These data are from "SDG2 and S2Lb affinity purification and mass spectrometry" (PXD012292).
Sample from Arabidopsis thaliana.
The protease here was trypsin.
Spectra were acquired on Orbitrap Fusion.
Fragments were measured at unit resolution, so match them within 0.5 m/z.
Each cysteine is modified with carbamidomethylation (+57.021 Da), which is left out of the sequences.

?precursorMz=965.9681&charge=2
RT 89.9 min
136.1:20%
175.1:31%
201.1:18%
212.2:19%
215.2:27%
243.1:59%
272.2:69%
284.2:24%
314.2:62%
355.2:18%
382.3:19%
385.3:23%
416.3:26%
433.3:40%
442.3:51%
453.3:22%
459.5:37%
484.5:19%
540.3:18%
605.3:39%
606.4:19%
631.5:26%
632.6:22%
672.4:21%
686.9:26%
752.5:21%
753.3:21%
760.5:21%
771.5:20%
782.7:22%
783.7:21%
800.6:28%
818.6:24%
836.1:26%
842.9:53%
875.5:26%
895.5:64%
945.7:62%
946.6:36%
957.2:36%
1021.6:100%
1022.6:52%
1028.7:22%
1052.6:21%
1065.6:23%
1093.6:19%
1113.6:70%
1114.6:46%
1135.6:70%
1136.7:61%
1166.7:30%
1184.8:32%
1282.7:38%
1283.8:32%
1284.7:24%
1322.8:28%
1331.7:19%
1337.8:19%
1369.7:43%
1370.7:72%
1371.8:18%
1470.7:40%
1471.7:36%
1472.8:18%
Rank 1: LEAFTSFNGPDFYGLPR, 99%
Elemental formula: C91H127N21O26; Calculated monoisotopic mass: 1929.9261 Da; Mass error: -2.3 ppm; Share of listed intensity explained: 48%; Bond coverage: 13 of 16; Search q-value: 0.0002; Neutral mass: 1929.922 Da
Explained peaks: 136.1 is imm(Y), 175.1 is y1, 215.2 is a2, 243.1 is b2, 272.2 is y2, 314.2 is b3, 385.3 is y3, 433.3 is a4, 442.3 is y4, 605.3 is y5, 606.4 is y5 iso1, 631.5 is b6-H2O, 752.5 is y6, 800.6 is y14-H2O²⁺, 836.1 is y15-H2O²⁺, 957.2 is precursor-H2O²⁺, 1021.6 is y9, 1022.6 is y9 iso1, 1135.6 is y10, 1136.7 is y10 iso1, 1282.7 is y11, 1283.8 is y11 iso1, 1369.7 is y12, 1470.7 is y13, 1471.7 is y13 iso1